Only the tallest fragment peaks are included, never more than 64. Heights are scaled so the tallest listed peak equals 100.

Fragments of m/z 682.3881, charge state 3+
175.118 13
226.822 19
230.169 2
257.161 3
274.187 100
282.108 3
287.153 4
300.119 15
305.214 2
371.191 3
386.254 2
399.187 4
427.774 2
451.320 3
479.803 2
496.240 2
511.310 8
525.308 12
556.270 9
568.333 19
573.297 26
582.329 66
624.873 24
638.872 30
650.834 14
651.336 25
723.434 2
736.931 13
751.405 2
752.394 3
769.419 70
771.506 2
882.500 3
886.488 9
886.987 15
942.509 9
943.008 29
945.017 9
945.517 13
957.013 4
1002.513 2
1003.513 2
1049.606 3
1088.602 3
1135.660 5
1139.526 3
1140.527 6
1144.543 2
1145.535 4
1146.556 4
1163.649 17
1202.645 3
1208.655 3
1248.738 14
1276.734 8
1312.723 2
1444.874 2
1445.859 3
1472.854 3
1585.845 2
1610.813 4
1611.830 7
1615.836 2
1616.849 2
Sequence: (tmtpro)-RLLTTC(cam)NIPVPSDVR - fairly confident, 90%
Chemical formula: C82[13C]7H154N24[15N]2O26S
Theoretical neutral mass: 2044.1424 Da
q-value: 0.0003
Neutral mass: 2044.142 Da
Residues whose order the peaks leave open: R1-C6, P9-V10, P11-D13
Marked peaks:
175.118	y1
257.161	y2-NH3
274.187	y2
282.108	internal PSD-H2O
287.153	y5++
300.119	internal PSD
305.214	cleaved tag
386.254	b4-NH3++
399.187	internal VPSD
496.240	internal PVPSD
525.308	b6++
556.270	y5-NH3
573.297	y5
582.329	b7++
638.872	b8++
736.931	b10++
751.405	y7-H2O
752.394	y7-NH3
769.419	y7
771.506	b4-NH3
882.500	y8
886.488	b13++
886.987	b13++ isotope
1049.606	b6
1135.660	a7
1163.649	b7
1248.738	a8
1276.734	b8
1472.854	b10

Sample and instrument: The proteins were cleaved with trypsin. Acquisition was done on Orbitrap Fusion Lumos.